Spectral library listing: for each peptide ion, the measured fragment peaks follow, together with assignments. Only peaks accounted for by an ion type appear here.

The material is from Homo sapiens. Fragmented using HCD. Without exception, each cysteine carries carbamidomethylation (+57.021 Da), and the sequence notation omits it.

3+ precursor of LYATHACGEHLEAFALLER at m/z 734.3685
1384.734 : 8% y12; 1198.671 : 17% y10; 1061.604 : 50% y9; 1003.436 : 30% b9; 948.522 : 100% y8; 930.517 : 9% y8-H2O
819.477 : 77% y7; 748.439 : 49% y6; 691.817 : 9% b12 2+; 601.370 : 31% y5; 570.752 : 20% b10 2+; 530.334 : 18% y4
417.249 : 10% y3; 310.152 : 10% ATH internal; 251.152 : 7% HL internal; 243.136 : 8% LE internal; 239.115 : 15% TH internal; 235.109 : 7% YA internal
209.105 : 12% HA internal; 207.114 : 7% YA-CO internal; 175.120 : 33% y1; 136.077 : 84% imm Y; 110.072 : 55% imm H
Estimated confidence: 0.99

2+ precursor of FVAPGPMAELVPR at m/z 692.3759
1137.610 : 18% y11; 1066.570 : 64% y10; 969.518 : 36% y9; 912.496 : 19% y8; 815.445 : 9% y7; 684.403 : 26% y6
613.367 : 15% y5; 583.257 : 3% PGPMAE internal; 569.307 : 36% b6; 533.789 : 100% y10 2+; 485.262 : 8% y9 2+; 484.324 : 11% y4
456.752 : 37% y8 2+; 383.176 : 4% PGPM internal; 371.240 : 7% y3; 318.181 : 8% b3; 272.172 : 15% y2; 255.145 : 3% y2-NH3
252.134 : 3% PGP internal; 247.144 : 41% b2; 229.100 : 3% PM internal; 226.119 : 3% APG internal; 219.149 : 35% a2; 201.106 : 3% PM-CO internal
175.119 : 3% y1; 169.097 : 4% AP internal; 155.081 : 9% PG internal; 141.102 : 5% AP-CO internal; 127.086 : 3% PG-CO internal; 120.081 : 14% imm F
Estimated confidence: 0.99

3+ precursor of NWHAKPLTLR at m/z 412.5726
798.523 : 27% y7; 727.486 : 29% y6; 599.391 : 100% y5; 582.368 : 7% y5-NH3; 581.380 : 6% y5-H2O; 502.340 : 36% y4
484.327 : 6% y4-H2O; 468.295 : 21% y8 2+; 438.191 : 7% b3; 389.252 : 59% y3; 337.200 : 8% HAK internal; 324.147 : 10% WH internal
300.199 : 20% y5 2+; 291.193 : 6% y5-H2O 2+; 288.204 : 10% y2; 273.136 : 22% a2; 215.140 : 6% LT internal; 211.145 : 7% PL internal
209.105 : 44% HA internal; 200.140 : 9% AK internal; 187.145 : 7% LT-CO internal; 183.150 : 18% PL-CO internal; 181.110 : 14% HA-CO internal; 175.120 : 33% y1
159.092 : 22% imm W; 110.072 : 31% imm H
Estimated confidence: 0.99